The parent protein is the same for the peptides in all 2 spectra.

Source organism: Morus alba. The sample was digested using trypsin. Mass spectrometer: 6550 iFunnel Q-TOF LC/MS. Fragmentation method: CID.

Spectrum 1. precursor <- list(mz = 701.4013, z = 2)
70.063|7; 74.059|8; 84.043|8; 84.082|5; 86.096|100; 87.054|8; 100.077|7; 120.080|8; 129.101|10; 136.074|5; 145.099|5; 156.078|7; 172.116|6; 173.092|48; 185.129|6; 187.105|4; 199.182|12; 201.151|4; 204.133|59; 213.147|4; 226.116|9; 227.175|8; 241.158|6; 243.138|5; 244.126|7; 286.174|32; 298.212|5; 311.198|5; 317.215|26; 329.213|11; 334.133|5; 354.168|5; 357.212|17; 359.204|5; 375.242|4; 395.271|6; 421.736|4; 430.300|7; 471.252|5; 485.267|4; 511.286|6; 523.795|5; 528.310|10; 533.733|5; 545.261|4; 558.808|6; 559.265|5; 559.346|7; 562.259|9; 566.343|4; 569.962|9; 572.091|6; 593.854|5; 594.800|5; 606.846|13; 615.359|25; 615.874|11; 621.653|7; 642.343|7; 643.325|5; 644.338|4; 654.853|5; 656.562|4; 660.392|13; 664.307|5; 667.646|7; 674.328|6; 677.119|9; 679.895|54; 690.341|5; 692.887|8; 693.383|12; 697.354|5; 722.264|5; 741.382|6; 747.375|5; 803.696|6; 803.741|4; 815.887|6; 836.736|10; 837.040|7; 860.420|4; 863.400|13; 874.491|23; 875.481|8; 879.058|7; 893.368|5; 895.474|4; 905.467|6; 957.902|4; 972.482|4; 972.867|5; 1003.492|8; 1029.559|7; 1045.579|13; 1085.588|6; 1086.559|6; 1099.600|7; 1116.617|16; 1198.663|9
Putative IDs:
  TAIAK(carb)DVTELIGK | 0.90
Peak labels: 86.096 is imm L/I; 204.133 is y2; 173.092 is b2; 286.174 is b3; 317.215 is y3; 615.359 is y11^2+; 874.491 is y8; 357.212 is b4; 1116.617 is y10; 1045.579 is y9; 660.392 is y6; 606.846 is y11-NH3^2+; 693.383 is prec-NH3^2+ isotope; 199.182 is int. LI-CO; 129.101 is y1-H2O; 528.310 is b5; 1198.663 is b11; 227.175 is int. LI; 74.059 is imm T; 84.043 is imm E-H2O; 692.887 is prec-NH3^2+; 1099.600 is y10-NH3; 559.346 is y5; 430.300 is y4; 558.808 is y10^2+; 185.129 is int. AI; 511.286 is b5-NH3; 1085.588 is b10; 145.099 is a2; 84.082 is imm K-NH3; 471.252 is int. IAK(carb)D; 972.482 is b9; 187.105 is y2-NH3

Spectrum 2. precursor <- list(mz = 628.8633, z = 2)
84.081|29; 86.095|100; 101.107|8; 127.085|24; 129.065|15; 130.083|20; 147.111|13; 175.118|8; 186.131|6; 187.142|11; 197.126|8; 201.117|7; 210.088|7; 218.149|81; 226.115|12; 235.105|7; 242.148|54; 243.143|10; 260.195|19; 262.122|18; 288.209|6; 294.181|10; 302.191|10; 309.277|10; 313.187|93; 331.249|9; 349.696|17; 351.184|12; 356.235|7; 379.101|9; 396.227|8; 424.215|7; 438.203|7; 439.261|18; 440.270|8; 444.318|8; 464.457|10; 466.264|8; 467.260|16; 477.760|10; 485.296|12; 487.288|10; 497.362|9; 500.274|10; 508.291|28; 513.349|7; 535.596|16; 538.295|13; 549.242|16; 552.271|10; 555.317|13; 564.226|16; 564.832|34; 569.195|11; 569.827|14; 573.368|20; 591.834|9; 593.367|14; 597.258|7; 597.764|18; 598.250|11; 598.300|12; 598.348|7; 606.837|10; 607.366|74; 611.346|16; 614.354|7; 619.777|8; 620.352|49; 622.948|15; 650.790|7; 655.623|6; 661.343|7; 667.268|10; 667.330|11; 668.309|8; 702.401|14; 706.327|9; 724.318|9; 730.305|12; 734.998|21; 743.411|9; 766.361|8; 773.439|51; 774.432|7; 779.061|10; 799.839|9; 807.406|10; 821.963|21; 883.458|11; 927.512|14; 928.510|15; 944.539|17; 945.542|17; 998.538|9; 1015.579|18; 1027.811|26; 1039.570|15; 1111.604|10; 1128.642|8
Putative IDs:
  GALAK(carb)AEEIIAK | 0.90
Peak labels: 86.095 is imm L/I; 313.187 is b4; 218.149 is y2; 242.148 is b3; 773.439 is y7; 620.352 is prec-NH3^2+; 564.832 is y10^2+; 84.081 is imm K-NH3; 508.291 is y9^2+; 573.368 is y5; 1015.579 is y9; 945.542 is y8 isotope; 944.539 is y8; 467.260 is b5-NH3; 928.510 is y8-NH3 isotope; 1039.570 is b10; 129.065 is b2; 927.512 is y8-NH3; 702.401 is y6; 538.295 is b6-NH3; 147.111 is y1; 555.317 is b6; 667.330 is b7-NH3; 243.143 is int. AK(carb); 591.834 is y11-NH3^2+; 998.538 is y9-NH3; 1128.642 is y10; 101.107 is imm K; 444.318 is y4

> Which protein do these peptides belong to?
Cysteine synthase (L484_006184, W9QVD8, Morus notabilis).

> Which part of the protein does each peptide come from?
TAIAKDVTELIGK (6-18), GALAKAEEIIAK (130-141).

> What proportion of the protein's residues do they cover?
25 of 325 residues; coverage 8%.